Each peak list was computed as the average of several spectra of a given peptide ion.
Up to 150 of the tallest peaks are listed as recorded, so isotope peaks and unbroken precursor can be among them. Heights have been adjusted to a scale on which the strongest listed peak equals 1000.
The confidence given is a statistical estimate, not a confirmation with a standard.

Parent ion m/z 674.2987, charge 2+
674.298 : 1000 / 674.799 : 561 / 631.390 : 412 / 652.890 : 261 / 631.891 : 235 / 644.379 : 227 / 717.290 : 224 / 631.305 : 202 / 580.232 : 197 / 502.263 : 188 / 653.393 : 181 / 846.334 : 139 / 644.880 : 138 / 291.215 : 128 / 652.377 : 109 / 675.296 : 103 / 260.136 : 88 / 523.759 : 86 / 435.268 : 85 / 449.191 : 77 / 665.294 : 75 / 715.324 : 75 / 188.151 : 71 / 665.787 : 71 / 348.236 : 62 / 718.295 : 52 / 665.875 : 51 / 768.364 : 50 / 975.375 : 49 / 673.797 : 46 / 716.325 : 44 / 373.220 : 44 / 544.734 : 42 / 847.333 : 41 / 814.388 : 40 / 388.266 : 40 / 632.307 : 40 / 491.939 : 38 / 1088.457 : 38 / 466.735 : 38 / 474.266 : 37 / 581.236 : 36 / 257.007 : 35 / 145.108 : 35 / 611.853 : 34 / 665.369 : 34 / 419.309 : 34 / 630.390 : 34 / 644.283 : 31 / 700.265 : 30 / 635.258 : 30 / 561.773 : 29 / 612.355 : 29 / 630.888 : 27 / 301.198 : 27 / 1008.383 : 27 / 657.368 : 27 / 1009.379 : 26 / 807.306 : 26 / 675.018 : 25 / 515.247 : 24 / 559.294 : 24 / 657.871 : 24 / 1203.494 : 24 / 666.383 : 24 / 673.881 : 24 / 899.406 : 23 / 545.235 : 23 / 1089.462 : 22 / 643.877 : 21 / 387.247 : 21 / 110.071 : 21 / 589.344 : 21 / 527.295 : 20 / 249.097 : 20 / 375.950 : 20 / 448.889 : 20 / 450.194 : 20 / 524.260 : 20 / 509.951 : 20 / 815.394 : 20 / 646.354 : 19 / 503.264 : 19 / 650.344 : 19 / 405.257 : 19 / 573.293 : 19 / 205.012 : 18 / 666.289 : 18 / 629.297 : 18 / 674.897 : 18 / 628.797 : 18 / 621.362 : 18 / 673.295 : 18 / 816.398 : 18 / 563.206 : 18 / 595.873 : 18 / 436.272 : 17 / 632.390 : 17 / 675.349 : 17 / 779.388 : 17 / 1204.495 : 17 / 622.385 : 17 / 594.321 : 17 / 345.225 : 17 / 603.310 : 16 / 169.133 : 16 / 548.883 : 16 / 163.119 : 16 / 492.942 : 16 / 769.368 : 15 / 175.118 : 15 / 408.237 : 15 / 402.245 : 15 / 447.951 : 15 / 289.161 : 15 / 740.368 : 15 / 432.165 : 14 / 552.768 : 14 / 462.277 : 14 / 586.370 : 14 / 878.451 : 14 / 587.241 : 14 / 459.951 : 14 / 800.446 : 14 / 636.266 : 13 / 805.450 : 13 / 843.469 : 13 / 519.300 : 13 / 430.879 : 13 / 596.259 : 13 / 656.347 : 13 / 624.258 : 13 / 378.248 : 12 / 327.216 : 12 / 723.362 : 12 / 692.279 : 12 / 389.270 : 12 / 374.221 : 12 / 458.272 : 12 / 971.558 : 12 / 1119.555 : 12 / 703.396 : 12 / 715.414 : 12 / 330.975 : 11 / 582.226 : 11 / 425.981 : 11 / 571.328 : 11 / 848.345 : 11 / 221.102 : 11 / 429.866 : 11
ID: [iTRAQ4plex]-DLEEHMC[Carbamidomethyl]NR (very high)
Monoisotopic mass: 1346.5829 Da | Bond coverage: 8 of 8
Marked peaks:
110.071,immonium H
145.108,intact tag
175.118,y1
260.136,b1
289.161,y2
345.225,a2
373.220,b2
374.221,b2 13C
432.165,y3-NH3
449.191,y3
450.194,y3 13C
474.266,a3
502.263,b3
503.264,b3 13C
544.734,y8^2
545.235,y8^2 13C
563.206,y4-NH3
580.232,y4
581.236,y4 13C
587.241,b8^2
603.310,a4
631.305,b4
632.307,b4 13C
665.294,precursor-H2O^2
665.787,precursor-NH3^2
666.289,precursor-NH3^2 13C
674.298,precursor^2
674.799,precursor^2 13C
675.296,precursor^2 13C2
700.265,y5-NH3
717.290,y5
718.295,y5 13C
740.368,a5
768.364,b5
769.368,b5 13C
846.334,y6
847.333,y6 13C
848.345,y6 13C2
899.406,b6
975.375,y7
1088.457,y8
1089.462,y8 13C

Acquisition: The sample under study is from Plasmodium falciparum. The spectra were recorded with HCD fragmentation.